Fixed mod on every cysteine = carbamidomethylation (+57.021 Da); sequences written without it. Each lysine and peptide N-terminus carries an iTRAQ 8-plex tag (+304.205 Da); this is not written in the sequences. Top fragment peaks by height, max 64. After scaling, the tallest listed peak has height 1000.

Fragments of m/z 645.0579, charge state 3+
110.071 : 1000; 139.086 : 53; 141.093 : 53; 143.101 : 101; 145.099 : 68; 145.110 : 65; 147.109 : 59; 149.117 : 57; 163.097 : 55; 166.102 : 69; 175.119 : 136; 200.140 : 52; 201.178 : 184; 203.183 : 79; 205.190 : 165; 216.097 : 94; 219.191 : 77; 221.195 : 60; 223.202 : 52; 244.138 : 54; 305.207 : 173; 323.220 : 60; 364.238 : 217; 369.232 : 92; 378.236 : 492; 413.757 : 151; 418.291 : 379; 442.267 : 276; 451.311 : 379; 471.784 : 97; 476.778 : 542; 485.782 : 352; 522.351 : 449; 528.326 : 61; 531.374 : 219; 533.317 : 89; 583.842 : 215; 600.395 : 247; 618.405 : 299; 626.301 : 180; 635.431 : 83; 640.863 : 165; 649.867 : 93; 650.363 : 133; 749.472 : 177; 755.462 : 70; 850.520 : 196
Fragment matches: 451.311 y1 +K | 522.351 y2 +A | 635.431 y3 +L | 749.472 y4 +N | 850.520 y5 +T | 418.291 b1 +L | 531.374 b2 +I | 755.462 b4 +AH(ox) | 378.236 b4^2 | 413.757 b5^2 +A | 442.267 b6^2 +G | 485.782 b7^2 +S | 649.867 b10^2 +LTN | 618.405 y3-NH3 | 369.232 b4-H2O^2 | 476.778 b7-H2O^2 | 533.317 b8-H2O^2 | 583.842 b9-H2O^2 | 640.863 b10-H2O^2 | 216.097 internal TN | 110.071 imm. H | 305.207 intact tag | 650.363 b10^2+i
Peptide call: LIAH(ox)AGSLTNLAK
Confidence: 0.30
Neutral mass: 1932.152 Da

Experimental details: Enzyme: trypsin. Spectra were acquired on Q Exactive.